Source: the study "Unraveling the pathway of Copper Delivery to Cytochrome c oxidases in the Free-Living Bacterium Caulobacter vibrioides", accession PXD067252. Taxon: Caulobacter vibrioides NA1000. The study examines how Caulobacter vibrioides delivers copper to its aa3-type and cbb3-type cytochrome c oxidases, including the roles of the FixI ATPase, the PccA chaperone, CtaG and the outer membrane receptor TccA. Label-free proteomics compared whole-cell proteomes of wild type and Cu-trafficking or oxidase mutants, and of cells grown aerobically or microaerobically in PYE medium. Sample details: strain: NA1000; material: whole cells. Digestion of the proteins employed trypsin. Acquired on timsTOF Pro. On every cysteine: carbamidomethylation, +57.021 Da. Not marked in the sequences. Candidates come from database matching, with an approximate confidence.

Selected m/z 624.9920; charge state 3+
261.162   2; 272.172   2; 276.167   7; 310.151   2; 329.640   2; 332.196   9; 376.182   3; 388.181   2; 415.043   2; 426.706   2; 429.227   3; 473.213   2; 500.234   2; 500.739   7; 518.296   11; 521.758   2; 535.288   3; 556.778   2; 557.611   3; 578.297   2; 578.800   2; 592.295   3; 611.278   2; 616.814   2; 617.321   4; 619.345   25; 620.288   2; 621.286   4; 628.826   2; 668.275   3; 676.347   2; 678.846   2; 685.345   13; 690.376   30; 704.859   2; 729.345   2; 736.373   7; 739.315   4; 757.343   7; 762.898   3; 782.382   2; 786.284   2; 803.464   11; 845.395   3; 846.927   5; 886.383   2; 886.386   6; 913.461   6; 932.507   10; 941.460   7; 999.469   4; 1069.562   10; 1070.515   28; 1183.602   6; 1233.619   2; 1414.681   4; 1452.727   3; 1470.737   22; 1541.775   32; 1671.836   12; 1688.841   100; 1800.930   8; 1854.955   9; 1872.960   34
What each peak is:
276.17  y2 +TR
518.30  y4 +LE
619.35  y5 +T
690.38  y6 +A
803.46  y7 +L
932.51  y8 +E
1069.56  y9 +H
535.29  y9^2+
616.81  y10^2+ +Y
685.35  y11^2+ +H
1470.74  y12 +T
1541.78  y13 +A
1688.84  y14 +F
332.20  b3 +ALF
941.46  b8
1070.52  b9 +E
1183.60  b10 +L
592.30  b10^2+
388.18  y3-NH3
676.35  y11-H2O^2+
1452.73  y12-H2O
1671.84  y14-NH3
1872.96  parent
261.16  int(LF)
310.15  int(ATH)
473.21  int(ATHY)
Proposed sequence: ALFATHYHELATLETR, confident
Mods: none | Molecular formula: C85H129N23O25 | Calculated mass: 1871.9530 Da | Precursor error: +0.6 ppm | Explained intensity: 75% | Cleavages seen: 12 of 15 | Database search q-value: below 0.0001 | Protein match: DNA mismatch repair protein MutS (mutS, Q9AC54) | Stretches of unproven order: A1-L2, L13-E14, T15-R16